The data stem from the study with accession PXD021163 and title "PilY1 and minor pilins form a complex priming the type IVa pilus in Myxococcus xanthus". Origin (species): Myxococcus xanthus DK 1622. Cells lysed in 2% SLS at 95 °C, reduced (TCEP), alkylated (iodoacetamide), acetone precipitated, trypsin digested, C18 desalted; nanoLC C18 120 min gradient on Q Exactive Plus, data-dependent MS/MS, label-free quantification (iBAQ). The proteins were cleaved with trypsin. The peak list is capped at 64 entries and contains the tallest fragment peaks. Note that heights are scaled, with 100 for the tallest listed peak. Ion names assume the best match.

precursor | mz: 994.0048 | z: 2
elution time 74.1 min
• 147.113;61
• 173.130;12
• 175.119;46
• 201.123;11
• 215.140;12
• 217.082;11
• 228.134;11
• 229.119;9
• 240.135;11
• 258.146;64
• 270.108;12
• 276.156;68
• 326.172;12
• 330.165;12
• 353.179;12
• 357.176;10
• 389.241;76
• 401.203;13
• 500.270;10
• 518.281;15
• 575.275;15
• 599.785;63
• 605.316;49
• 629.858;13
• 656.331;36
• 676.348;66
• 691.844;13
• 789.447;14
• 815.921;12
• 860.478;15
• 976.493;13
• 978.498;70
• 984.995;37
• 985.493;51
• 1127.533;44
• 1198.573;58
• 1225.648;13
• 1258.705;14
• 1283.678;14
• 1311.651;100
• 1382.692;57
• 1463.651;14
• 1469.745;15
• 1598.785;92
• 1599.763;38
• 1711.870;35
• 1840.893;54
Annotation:
147.113	y1+ +K
276.156	y2+ +E
389.241	y3+ +L
518.281	y4+ +E
605.316	y5+ +S
676.348	y6+ +A
789.447	y7+ +I
860.478	y8+ +A
1258.705	y11+ +RLE
629.858	y11++
815.921	y14++ +QED
228.134	b2+ +LN
357.176	b3+ +E
1127.533	b9+
1198.573	b10+ +A
599.785	b10++
1311.651	b11+ +I
656.331	b11++
1382.692	b12+ +A
691.844	b12++
1469.745	b13+ +S
1598.785	b14+ +E
1711.870	b15+ +L
1840.893	b16+ +E
258.146	y2-H2O+
500.270	y4-H2O+
984.995	precursor-H2O++
985.493	precursor-NH3++
217.082	internal-SE
330.165	internal-SEL
401.203	internal-IASE
Putative peptide: LNEQEDRLEAIASELEK (prob. 99%)
Modifications: none; Chemical formula: C83H139N23O33; Calculated mass: 1985.9906 Da; Precursor mass error: +2.3 ppm; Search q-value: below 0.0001; Observed mass: 1985.995 Da